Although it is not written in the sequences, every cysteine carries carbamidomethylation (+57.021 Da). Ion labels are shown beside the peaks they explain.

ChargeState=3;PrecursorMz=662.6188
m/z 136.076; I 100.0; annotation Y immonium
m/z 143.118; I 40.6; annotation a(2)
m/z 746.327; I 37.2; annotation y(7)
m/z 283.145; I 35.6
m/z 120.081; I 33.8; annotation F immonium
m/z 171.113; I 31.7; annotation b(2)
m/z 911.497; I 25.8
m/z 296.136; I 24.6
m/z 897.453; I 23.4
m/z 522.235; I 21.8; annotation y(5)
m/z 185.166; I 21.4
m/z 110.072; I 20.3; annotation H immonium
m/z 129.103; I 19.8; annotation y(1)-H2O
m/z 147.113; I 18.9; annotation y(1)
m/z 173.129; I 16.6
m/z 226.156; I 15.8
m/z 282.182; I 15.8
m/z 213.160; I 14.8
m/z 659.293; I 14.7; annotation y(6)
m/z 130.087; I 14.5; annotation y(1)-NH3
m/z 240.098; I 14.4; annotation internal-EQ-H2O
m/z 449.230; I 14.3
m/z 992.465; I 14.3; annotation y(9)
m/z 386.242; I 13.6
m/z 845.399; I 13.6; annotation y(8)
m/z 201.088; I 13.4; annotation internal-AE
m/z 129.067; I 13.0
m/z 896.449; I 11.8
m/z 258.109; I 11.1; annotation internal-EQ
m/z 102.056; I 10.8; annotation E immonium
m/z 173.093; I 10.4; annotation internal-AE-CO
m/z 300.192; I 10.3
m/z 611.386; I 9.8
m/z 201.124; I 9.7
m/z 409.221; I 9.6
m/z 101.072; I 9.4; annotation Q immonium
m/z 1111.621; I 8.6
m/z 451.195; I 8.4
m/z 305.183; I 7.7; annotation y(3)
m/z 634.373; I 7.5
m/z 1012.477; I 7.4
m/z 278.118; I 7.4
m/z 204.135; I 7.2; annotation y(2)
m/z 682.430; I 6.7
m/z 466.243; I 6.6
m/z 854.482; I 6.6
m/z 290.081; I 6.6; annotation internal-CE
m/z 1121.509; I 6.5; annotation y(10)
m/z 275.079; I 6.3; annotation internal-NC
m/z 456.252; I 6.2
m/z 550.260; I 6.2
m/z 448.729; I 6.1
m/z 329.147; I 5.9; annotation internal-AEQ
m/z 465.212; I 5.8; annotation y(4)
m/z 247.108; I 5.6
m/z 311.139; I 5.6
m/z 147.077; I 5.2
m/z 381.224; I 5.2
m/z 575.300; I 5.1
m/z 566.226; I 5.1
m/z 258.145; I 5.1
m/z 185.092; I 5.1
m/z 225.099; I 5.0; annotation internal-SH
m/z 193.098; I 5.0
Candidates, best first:
1) VAEQYNCEFVSHGCTGK: confident
Modifications: only the fixed ones
Chemical formula: C83H124N24O29S2
Monoisotopic mass: 1984.8407 Da
Explained intensity: 55%
Cleavages seen: 11 of 16
Source protein: Argininosuccinate synthase (arg-1, V5IPG7)
Position in protein: 106-122
Residues whose order the peaks leave open: V1-A2, E3-C7

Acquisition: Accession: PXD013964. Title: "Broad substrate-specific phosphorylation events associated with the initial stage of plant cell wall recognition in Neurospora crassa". The sample analysed here came from Neurospora crassa. Sample details: strain: FGSC 2489; genotype: wild type; medium: Vogel's salts, pre-grown on 2% sucrose; treatment: cellobiose; dose: 0.5%; time: 2 minute. For digestion, trypsin was used. Mass spectrometer: Q Exactive.